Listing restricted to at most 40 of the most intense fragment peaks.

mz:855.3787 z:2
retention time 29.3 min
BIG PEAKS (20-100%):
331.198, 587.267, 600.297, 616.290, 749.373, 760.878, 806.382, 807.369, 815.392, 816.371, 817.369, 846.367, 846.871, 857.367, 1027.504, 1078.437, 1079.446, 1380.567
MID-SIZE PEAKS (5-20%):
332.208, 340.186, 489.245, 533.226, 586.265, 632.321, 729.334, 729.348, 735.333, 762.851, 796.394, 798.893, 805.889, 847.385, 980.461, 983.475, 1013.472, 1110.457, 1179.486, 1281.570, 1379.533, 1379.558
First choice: DKLC(cam)S(ph)PLSEPGDPSK
How sure: good, 90%
Modified residues: carbamidomethylation on C4 and phosphorylation on S5; Explained intensity: 46%; Bonds covered: 4 of 14; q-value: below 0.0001; Source protein: Zinc finger protein 318 (ZNF318, Q5VUA4); Precursor neutral mass: 1708.743 Da; Residues the ladder does not order: D1-L7, P10-D12, P13-K15
Fragment annotation: 600.297 = y6; 806.382 = p-H3PO4 2+; 331.198 = y3; 846.871 = p-NH3 2+; 816.371 = y8; 1380.567 = b12 isotope; 846.367 = p-H2O 2+; 586.265 = b5-H3PO4; 1379.558 = b12; 796.394 = b7-H3PO4; 1110.457 = b9; 729.348 = y7; 1281.570 = b12-H3PO4; 340.186 = b3-NH3

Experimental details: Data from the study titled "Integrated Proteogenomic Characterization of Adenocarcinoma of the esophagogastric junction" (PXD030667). Origin (species): Homo sapiens. Proteins were digested with trypsin. Analysis was carried out on autoflex.